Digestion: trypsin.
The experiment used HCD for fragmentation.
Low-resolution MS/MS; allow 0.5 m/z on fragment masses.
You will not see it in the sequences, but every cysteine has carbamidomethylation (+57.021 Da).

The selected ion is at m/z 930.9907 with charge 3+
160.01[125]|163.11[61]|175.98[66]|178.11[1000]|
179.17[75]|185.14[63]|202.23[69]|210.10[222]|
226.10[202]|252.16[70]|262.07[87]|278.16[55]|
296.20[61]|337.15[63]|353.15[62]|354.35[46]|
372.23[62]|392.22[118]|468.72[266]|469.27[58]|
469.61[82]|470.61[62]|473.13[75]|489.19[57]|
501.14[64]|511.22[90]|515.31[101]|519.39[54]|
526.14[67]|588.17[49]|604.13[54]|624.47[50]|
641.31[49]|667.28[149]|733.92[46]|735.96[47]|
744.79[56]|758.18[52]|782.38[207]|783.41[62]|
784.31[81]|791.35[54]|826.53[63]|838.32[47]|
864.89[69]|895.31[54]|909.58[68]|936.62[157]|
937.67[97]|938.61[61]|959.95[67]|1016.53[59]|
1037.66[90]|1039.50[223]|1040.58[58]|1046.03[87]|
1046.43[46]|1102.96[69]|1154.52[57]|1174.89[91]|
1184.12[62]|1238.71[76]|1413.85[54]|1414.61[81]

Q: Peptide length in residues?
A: A total of 24 residues.

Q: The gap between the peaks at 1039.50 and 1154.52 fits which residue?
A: Measured gap 115.02 versus residue mass 115.03: a match to aspartate (D).

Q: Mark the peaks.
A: 185.14: b(2)-NH3, 202.23: b(2), 392.22: y(3), 489.19: y(4)-H2O, 667.28: y(5), 758.18: y(13)^2, 782.38: y(6), 783.41: y(6)+i, 895.31: y(15)^2, 959.95: y(16)^2, 1039.50: y(8), 1040.58: y(8)+i, 1102.96: y(19)^2, 1154.52: y(9)

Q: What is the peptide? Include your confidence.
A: SNPQCDGNEDCTDGSDEKDCDCGR [99%]

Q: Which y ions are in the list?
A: y3, y5, y6, y8, y9, y13, y15, y16 and y19.

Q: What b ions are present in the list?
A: b2.

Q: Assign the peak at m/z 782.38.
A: The annotation at m/z 782.38 is y(6), which stands for the last 6 residues (DCDCGR), charge 1+.